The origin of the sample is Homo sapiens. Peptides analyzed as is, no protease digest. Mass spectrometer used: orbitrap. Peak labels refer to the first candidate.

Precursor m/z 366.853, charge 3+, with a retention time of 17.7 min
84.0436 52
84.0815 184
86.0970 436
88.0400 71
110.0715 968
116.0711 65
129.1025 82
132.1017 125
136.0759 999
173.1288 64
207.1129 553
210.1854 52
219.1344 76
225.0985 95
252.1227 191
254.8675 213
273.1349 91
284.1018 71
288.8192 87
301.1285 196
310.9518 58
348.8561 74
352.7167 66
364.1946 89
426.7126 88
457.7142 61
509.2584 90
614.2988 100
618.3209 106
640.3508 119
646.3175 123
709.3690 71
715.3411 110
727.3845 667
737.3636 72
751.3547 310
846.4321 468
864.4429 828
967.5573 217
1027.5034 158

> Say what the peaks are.
132.1017 y1
219.1344 y2
640.3508 y5
727.3845 y6
364.1946 y6(2+)
864.4429 y7
288.8192 y7(3+)
1027.5034 y8
709.3690 y6-18
846.4321 y7-18
207.1129 a2
225.0985 internal HS
273.1349 internal YH-28
301.1285 internal YH
509.2584 internal HSQR
84.0436 Q-17 immonium
86.0970 L/I immonium
110.0715 H immonium
136.0759 Y immonium

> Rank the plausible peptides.
AYHSQRHSL
Reliability: secure
Other possibilities: none found